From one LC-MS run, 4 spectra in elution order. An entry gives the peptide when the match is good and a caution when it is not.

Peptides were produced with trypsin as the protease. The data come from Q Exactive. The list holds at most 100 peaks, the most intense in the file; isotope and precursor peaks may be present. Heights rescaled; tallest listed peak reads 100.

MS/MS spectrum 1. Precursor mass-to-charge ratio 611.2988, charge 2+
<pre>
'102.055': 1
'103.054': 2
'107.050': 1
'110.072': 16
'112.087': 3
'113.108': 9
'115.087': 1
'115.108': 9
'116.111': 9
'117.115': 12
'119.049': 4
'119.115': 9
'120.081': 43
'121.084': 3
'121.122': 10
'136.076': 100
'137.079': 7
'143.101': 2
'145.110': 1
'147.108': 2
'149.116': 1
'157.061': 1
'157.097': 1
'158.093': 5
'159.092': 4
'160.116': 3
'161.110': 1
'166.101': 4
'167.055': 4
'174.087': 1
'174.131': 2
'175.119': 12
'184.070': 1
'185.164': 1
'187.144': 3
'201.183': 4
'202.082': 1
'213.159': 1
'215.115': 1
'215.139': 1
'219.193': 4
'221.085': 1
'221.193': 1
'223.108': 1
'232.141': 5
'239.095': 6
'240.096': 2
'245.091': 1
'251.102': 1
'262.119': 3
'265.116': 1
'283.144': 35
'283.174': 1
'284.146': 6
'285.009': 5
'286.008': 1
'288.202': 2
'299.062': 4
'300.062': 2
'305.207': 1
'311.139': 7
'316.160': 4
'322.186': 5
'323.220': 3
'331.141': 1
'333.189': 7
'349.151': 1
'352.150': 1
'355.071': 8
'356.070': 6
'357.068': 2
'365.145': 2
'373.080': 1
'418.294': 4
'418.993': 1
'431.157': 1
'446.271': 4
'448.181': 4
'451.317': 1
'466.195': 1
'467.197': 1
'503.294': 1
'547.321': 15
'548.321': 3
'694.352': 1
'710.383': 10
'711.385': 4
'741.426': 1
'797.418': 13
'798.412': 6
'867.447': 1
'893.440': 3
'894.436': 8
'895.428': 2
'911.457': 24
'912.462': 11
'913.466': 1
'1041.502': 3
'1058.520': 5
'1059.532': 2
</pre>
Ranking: unidentified

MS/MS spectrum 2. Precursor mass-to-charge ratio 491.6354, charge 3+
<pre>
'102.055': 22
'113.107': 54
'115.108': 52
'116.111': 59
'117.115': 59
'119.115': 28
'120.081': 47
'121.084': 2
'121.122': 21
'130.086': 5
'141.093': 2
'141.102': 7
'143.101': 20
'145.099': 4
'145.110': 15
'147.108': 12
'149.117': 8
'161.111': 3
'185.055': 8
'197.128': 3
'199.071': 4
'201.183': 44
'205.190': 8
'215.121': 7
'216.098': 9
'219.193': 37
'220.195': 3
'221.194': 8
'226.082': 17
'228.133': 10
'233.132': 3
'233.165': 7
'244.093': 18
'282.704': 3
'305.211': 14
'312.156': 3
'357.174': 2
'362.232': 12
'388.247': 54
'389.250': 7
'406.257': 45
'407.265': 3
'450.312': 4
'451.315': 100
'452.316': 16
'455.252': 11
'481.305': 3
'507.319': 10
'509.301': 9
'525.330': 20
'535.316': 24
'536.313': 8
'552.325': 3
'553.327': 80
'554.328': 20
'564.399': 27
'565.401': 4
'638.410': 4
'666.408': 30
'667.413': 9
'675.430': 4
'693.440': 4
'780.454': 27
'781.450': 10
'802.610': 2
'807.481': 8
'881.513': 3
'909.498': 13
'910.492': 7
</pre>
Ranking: no confident match

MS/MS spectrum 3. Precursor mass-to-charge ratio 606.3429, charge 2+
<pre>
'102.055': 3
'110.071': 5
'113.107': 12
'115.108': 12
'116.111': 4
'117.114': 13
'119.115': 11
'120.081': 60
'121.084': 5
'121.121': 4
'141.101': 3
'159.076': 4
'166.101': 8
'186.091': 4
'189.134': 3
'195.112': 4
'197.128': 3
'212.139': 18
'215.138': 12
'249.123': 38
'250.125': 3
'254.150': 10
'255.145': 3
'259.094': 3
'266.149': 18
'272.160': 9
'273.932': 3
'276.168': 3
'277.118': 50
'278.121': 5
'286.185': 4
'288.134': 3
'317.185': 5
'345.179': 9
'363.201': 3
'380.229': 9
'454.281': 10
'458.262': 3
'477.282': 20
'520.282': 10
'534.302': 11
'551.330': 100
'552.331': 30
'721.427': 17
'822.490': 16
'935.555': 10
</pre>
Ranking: unidentified

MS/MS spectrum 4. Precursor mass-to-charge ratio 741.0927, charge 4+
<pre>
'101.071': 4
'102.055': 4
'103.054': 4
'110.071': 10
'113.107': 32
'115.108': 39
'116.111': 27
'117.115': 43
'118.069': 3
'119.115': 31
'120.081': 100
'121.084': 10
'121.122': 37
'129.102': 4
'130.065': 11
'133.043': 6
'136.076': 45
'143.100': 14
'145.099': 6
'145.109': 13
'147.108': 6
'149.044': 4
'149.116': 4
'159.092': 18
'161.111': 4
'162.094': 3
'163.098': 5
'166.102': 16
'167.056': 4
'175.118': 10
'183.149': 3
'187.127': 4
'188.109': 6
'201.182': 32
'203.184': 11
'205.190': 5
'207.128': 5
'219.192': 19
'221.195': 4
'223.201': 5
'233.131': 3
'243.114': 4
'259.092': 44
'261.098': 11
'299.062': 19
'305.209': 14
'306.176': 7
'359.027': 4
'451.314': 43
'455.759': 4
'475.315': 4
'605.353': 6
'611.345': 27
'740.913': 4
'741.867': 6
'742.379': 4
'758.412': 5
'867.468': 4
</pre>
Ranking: unknown